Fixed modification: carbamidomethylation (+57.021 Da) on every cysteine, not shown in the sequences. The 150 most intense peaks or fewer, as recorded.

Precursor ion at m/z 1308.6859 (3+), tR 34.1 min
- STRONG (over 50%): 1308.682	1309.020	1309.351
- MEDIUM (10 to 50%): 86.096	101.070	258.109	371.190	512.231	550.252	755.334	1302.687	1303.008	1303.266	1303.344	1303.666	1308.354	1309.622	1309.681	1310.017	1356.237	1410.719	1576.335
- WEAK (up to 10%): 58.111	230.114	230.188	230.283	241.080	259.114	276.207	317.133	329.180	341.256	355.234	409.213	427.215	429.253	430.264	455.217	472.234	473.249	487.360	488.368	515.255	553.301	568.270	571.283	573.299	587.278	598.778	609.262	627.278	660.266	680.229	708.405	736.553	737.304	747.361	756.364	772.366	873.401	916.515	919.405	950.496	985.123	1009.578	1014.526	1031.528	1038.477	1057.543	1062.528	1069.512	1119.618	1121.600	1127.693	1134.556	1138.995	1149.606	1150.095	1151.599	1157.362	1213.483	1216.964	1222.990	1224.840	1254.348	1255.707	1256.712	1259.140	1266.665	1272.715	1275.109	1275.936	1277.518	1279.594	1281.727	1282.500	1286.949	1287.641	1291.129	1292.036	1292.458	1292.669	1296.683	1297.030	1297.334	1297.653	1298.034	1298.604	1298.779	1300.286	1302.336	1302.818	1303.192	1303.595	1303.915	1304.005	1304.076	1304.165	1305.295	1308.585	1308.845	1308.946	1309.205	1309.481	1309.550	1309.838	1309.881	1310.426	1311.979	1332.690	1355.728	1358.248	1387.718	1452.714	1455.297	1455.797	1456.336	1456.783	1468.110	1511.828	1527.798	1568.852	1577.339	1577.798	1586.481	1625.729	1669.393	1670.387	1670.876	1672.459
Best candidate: QELTNWEIAQTVLVALHSSSPTQEVMEEATLIVKK with an M+1 precursor
Posterior probability: 90%
Could also be: none
Precursor neutral mass: 3923.036 Da (M+1 peak)
Residues the ladder does not order: Q1-E2, A9-Q10, T11-V14, A15-L16, H17-L31, I32-K35
Peak assignments: y4 at 487.360, y19²⁺ at 1057.543, y21²⁺ +AL at 1149.606, y25²⁺ at 1355.728, y27²⁺ +AQ at 1455.297, y28²⁺ +I at 1511.828, y29²⁺ +E at 1576.335, y30²⁺ +W at 1669.393, b2 +QE at 258.109, b3 +L at 371.190, b4 +T at 472.234, b6 +NW at 772.366, y24-NH3²⁺ at 1296.683, b2-NH3 at 241.080, b4-NH3 at 455.217, b5-H2O at 568.270, b6-NH3 at 755.334, b23-NH3²⁺ at 1259.140, a1 at 101.070, a2 at 230.114, precursor-H2O³⁺ at 1302.336, precursor-NH3³⁺ at 1302.687, precursor³⁺ at 1308.354, internal LTN at 329.180, internal IVK at 341.256, imm. L/I at 86.096, b2+i at 259.114, precursor³⁺+i at 1308.682, precursor³⁺+2i at 1309.020, precursor³⁺+3i at 1309.351, y25²⁺+i at 1356.237, y27²⁺+i at 1455.797

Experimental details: Peptides were produced with trypsin as the protease. Fragmentation method: CID.